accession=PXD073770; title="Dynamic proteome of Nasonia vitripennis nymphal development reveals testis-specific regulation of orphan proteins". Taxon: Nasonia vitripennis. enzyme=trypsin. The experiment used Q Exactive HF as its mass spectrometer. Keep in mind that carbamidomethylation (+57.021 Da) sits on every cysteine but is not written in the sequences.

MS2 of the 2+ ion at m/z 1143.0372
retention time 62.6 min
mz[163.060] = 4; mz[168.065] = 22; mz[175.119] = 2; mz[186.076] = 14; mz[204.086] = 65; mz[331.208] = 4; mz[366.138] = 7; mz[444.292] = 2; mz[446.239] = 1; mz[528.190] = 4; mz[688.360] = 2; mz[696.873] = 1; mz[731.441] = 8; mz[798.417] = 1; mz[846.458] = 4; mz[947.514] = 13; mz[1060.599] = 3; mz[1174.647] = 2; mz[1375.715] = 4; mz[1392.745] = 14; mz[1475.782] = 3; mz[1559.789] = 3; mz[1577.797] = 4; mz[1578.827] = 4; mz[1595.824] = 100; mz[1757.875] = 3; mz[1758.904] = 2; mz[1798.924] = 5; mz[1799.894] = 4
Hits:
* FAN(+892.32)ITDSSIIGVR | probable
Theoretical neutral mass: 2284.0581 Da | Share of listed intensity explained: 86% | Cleavages seen: 7 of 12 | Species: Nasonia vitripennis | Neutral mass: 2284.060 Da | Order taken from the database: F1-A2, T5-D6, S7-I9, G11-V12
Peaks accounted for: [(175.119, "y(1)"), (331.208, "y(3)"), (444.292, "y(4)"), (731.441, "y(7)"), (947.514, "y(9)"), (1060.599, "y(10)"), (1174.647, "y(11)"), (446.239, "b(4)"), (168.065, "HexNAc-2H2O oxonium"), (186.076, "HexNAc-H2O oxonium"), (204.086, "HexNAc oxonium"), (366.138, "HexHexNAc oxonium"), (528.190, "Hex2HexNAc oxonium"), (696.873, "Y0 2+"), (798.417, "Y1 2+"), (1392.745, "Y0"), (1595.824, "Y1")]